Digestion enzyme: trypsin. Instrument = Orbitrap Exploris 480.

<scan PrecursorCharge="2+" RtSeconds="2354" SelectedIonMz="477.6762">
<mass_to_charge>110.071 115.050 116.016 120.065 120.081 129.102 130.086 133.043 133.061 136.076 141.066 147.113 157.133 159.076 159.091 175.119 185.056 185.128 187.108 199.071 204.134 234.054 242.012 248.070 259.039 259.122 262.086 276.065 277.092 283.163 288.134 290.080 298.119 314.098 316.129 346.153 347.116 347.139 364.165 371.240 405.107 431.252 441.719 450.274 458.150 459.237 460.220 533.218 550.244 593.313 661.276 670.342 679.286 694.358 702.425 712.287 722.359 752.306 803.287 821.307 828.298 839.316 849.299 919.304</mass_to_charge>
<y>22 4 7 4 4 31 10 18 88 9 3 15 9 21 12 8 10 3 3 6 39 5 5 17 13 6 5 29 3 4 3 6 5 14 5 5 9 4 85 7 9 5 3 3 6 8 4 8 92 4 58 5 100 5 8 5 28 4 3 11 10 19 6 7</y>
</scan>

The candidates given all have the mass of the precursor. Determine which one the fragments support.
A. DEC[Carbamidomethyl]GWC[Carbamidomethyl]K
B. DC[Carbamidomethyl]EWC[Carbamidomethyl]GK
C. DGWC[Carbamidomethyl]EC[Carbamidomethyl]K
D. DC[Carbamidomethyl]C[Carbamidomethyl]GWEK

B

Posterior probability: 0.99
Assigned peaks: y1 = 147.11; y2 = 204.13; y3 = 364.17; y4 = 550.24; y5 = 679.29; y6 = 839.32; b2 = 276.07; b3 = 405.11; y1-H2O = 129.10; y1-NH3 = 130.09; y2-NH3 = 187.11; y3-H2O = 346.15; y3-NH3 = 347.14; y4-NH3 = 533.22; y5-H2O = 661.28; y6-H2O = 821.31; a2 = 248.07; C[Carbamidomethyl]E-CO internal = 262.09; EW-CO internal = 288.13; C[Carbamidomethyl]E internal = 290.08; EW-H2O internal = 298.12; EW internal = 316.13; WC[Carbamidomethyl] internal = 347.12; immonium C(cam) = 133.04; immonium W = 159.09